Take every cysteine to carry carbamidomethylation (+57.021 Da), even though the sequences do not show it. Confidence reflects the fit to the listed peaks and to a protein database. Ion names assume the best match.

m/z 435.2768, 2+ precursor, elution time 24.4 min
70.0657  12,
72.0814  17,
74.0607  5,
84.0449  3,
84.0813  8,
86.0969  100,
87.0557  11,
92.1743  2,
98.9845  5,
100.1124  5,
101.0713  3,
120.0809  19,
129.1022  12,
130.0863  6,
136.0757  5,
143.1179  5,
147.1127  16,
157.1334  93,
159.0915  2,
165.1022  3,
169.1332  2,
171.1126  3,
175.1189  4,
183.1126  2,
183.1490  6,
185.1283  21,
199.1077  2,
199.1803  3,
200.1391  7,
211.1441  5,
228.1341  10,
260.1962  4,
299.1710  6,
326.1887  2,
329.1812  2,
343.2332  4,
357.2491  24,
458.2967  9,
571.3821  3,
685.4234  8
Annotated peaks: 70.0657 is Imm-P; 74.0607 is Imm-T; 84.0813 is Imm-K-NH3; 86.0969 is Imm-L/I; 87.0557 is Imm-N; 129.1022 is y1-H2O; 130.0863 is y1-NH3; 147.1127 is y1; 157.1334 is a2; 171.1126 is TP-CO internal; 183.1490 is PI-CO internal; 185.1283 is b2; 199.1077 is TP internal; 200.1391 is LN-CO internal; 211.1441 is PI internal; 228.1341 is LN internal; 260.1962 is y2; 299.1710 is b3; 329.1812 is NIT internal; 357.2491 is y3; 458.2967 is y4; 571.3821 is y5; 685.4234 is y6
Possible identities: {"ALNITPIK": "99%"}
PTMs: none
Chemical formula: C40H72N10O11
Theoretical neutral mass: 868.5382 Da
Explained intensity: 81%
Backbone bonds with an ion: 6 of 7
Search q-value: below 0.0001
Protein match: tyrosine ammonia-lyase (VSAL_I2097, B6EI44)
Protein positions: 181-188
Taxon: Aliivibrio salmonicida
Precursor neutral mass: 868.539 Da
Order not fixed by the main ion series: A1-L2

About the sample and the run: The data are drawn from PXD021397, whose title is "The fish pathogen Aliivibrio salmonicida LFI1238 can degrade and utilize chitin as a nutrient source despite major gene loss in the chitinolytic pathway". The sample is from Aliivibrio salmonicida LFI1238. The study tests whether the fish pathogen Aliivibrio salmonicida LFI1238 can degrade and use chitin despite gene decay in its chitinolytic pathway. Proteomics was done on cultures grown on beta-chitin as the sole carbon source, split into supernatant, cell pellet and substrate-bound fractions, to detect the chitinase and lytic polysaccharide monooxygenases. Peptides were produced with trypsin as the protease. Fragmentation was carried out by HCD, with Q Exactive as the instrument.